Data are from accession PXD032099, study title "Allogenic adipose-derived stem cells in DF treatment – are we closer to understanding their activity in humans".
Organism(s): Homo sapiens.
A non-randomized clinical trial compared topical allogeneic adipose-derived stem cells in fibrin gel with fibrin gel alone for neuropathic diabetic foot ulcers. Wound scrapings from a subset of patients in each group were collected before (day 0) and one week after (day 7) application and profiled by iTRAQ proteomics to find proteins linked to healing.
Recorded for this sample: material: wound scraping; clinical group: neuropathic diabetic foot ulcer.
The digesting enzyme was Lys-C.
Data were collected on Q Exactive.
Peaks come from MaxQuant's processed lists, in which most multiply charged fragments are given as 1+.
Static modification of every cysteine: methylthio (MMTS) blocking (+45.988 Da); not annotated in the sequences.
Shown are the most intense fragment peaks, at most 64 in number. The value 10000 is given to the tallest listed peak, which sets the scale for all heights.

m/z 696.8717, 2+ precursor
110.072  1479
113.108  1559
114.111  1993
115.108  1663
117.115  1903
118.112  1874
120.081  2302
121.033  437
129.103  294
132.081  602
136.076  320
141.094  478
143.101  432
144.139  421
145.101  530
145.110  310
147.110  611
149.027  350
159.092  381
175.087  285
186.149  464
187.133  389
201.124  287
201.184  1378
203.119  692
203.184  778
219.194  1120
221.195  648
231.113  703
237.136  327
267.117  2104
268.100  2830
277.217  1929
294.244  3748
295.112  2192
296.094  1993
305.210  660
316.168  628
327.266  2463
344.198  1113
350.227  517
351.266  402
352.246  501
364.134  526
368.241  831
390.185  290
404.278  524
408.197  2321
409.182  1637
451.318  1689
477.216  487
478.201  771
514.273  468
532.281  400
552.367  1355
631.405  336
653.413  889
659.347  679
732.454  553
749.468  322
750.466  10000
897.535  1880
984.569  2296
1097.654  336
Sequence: M(+15.99)FLSAVFFAKSK picked at isotope +1, 60%
Observed mass: 1391.729 Da (M+1 peak)
Assigned peaks:
110.072  1479 none
113.108  1559 none
114.111  1993 none
115.108  1663 none
117.115  1903 none
118.112  1874 none
120.081  2302 imm F
121.033  437 none
129.103  294 y1-H2O
132.081  602 none
136.076  320 none
141.094  478 none
143.101  432 none
144.139  421 none
145.101  530 none
145.110  310 none
147.110  611 none
149.027  350 none
159.092  381 none
175.087  285 none
186.149  464 none
187.133  389 none
201.124  287 none
201.184  1378 none
203.119  692 none
203.184  778 none
219.194  1120 none
221.195  648 none
231.113  703 none
237.136  327 none
267.117  2104 none
268.100  2830 none
277.217  1929 none
294.244  3748 none
295.112  2192 none
296.094  1993 none
305.210  660 none
316.168  628 none
327.266  2463 none
344.198  1113 none
350.227  517 none
351.266  402 none
352.246  501 none
364.134  526 none
368.241  831 none
390.185  290 none
404.278  524 none
408.197  2321 none
409.182  1637 none
451.318  1689 none
477.216  487 none
478.201  771 none
514.273  468 none
532.281  400 none
552.367  1355 none
631.405  336 none
653.413  889 none
659.347  679 none
732.454  553 none
749.468  322 none
750.466  10000 none
897.535  1880 y8
984.569  2296 y9
1097.654  336 y10